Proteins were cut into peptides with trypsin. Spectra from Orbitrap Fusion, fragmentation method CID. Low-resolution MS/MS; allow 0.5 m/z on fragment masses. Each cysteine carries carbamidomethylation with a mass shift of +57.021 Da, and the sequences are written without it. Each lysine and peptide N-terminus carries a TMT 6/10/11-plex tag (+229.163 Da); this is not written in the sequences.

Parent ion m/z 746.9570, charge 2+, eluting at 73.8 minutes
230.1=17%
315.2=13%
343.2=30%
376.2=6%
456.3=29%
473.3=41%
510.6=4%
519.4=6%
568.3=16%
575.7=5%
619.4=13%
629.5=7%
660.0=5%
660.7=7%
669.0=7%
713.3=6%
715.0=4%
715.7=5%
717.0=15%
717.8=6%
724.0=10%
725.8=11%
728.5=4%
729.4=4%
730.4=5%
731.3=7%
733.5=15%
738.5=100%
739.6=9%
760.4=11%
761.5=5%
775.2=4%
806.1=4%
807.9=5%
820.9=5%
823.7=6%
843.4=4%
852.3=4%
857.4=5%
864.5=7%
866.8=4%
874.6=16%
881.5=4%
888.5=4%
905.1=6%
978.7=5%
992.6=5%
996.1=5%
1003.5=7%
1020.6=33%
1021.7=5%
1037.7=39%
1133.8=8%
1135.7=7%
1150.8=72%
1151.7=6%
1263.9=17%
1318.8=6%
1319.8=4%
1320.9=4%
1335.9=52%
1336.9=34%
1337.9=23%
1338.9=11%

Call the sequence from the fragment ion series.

Precursor m/z 746.9570, charge 2+, neutral mass 1491.899 Da.

y series (read from the C-terminus; start 19.018, water plus a proton):
y1 376.2: +357.2 = K(+229.16)
y2 473.3: +97.1 = P
y3 629.5: +156.2 = R
y4 760.4: +130.9 = M
y5 874.6: +114.2 = N
y6 1037.7: +163.1 = Y
y7 1150.8: +113.1 = L/I
End of the y ladder to MH+: 342.1 = L/I with the terminal +229.16

b-ion ladder, read starting at the N-terminus, from a single proton (1.007):
b1 343.2: +342.2 = L/I with the terminal +229.16
b2 456.3: +113.1 = L/I
b3 619.4: +163.1 = Y
b4 733.5: +114.1 = N
b5 864.5: +131.0 = M
b6 1020.6: +156.1 = R
How far from the last b ion to MH+ minus water? 454.3 = perhaps K(+229.16) + P (order unknown)

Match: ILYNMRPK, calculated mass 1491.900 Da. Caveat: nothing in these steps tells L from I.

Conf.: 99%
What each peak is: 1150.8 y7 | 473.3 y2 | 1037.7 y6 | 1020.6 b6 | 343.2 b1 | 456.3 b2 | 874.6 y5 | 733.5 b4 | 315.2 a1 | 619.4 b3 | 760.4 y4 | 1133.8 y7-NH3 | 629.5 y3 | 1003.5 b6-NH3 | 864.5 b5 | 1151.7 y7 iso1 | 376.2 y1 | 519.4 y6 2+ | 761.5 y4 iso1 | 992.6 a6 | 1021.7 b6 iso1